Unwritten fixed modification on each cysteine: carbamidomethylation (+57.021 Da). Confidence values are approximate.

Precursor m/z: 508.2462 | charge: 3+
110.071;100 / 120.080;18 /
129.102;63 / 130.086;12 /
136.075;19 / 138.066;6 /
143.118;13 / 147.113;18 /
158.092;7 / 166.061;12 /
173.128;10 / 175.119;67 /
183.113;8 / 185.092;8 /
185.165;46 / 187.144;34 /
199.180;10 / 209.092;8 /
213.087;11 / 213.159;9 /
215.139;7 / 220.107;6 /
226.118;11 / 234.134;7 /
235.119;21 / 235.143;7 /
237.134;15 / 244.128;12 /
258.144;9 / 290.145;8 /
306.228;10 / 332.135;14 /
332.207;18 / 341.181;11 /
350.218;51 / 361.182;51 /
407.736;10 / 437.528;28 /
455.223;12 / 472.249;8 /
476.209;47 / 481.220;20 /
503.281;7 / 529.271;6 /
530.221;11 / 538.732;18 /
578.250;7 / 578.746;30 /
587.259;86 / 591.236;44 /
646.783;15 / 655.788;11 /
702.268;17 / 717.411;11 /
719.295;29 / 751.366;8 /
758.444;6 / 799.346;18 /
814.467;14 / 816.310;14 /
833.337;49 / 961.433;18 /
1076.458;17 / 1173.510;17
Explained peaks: y1 +R = 175.119 | y2 +D = 290.145 | y3 +A = 361.182 | y4 +D = 476.209 | y5 +D = 591.236 | y6 +Q = 719.295 | y7 +N = 833.337 | y8 +K = 961.433 | y8^2+ = 481.220 | y9 +D = 1076.458 | y9^2+ = 538.732 | y10 +P = 1173.510 | y10^2+ = 587.259 | y11^2+ +H = 655.788 | y11^3+ = 437.528 | b2 +LV = 213.159 | b3 +H = 350.218 | y1-NH3 = 158.092 | y6-NH3 = 702.268 | y7-NH3 = 816.310 | y9-NH3^2+ = 530.221 | y10-H2O^2+ = 578.250 | y10-NH3^2+ = 578.746 | y11-H2O^2+ = 646.783 | b3-H2O = 332.207 | a2 = 185.165 | int. PD-CO = 185.092 | int. PD = 213.087 | int. HP = 235.119 | int. VH = 237.134 | int. DK = 244.128 | int. PDK = 341.181 | int. PDKN = 455.223 | immonium H = 110.071
Hits:
1. LVHPDKNQDDADR - 0.99
PTMs: none
Monoisotopic mass: 1521.7172 Da
Precursor mass error: -0.3 ppm
Bonds covered: 11 of 12
Protein: DnaJ homolog subfamily C member 8 (DNAJC8, O75937)
Residues: 83-95
Species: Homo sapiens
Order not shown by the fragments: L1-V2

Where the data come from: Sample organism: Homo sapiens. The sample: clinical group: histologically normal; time: adult; material: B cells; extract: basic reversed-phase peptide fractionation; method: basic reversed-phase fractionation, LTQ Orbitrap Elite; fraction: 10. Fragmented using HCD.